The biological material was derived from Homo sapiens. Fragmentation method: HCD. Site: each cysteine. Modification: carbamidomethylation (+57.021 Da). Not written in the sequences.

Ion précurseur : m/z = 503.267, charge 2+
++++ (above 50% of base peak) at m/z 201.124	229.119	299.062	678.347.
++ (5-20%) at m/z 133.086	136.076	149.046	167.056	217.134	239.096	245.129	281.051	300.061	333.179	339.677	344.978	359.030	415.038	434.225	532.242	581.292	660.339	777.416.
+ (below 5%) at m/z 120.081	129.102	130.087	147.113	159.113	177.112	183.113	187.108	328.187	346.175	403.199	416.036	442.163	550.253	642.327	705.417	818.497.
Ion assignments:
120.081 → immonium F
129.102 → y1-H2O
130.087 → y1-NH3
147.113 → y1
201.124 → a2
217.134 → int(PF-CO)
229.119 → b2
245.129 → int(PF)
328.187 → b3
333.179 → y3
339.677 → y6 2+
346.175 → int(PFT)
403.199 → int(PFTG)
434.225 → y4
532.242 → int(PFTGE)
581.292 → y5
660.339 → y6-H2O
678.347 → y6
777.416 → y7
Suggested sequence: DLVPFTGEK (0.99)
Modified residues: none | Theoretical neutral mass: 1004.5179 Da | Organism: Homo sapiens | Order not shown by the fragments: D1-L2, G7-E8